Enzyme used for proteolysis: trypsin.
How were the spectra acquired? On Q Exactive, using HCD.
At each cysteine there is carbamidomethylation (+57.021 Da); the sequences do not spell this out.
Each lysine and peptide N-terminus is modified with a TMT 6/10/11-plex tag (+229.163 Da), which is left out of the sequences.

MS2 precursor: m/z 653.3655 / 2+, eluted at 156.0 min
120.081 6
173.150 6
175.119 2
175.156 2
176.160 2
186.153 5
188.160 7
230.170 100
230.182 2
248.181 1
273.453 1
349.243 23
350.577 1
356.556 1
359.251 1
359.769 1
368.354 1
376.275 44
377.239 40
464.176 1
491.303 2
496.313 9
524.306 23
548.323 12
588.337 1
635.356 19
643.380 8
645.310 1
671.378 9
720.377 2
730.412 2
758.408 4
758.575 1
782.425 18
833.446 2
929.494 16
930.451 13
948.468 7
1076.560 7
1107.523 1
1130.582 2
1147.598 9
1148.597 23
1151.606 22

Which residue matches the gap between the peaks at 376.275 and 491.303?
Gap: 115.028 | Match: aspartate (D) | Residue mass: 115.027

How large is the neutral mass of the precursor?
1304.716 Da, which is the difference m/z − 1.00728 multiplied by 2.

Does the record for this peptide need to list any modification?
No, none to report.

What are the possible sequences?
* FFFSGDK (confidence 99%)

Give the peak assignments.
376.28,y1
491.30,y2
548.32,y3
635.36,y4
782.43,y5
929.49,y6
377.24,b1
524.31,b2
671.38,b3
758.41,b4
930.45,b6
359.25,y1-17
349.24,a1
496.31,a2
643.38,a3
730.41,a4
120.08,immonium F
230.17,tag ion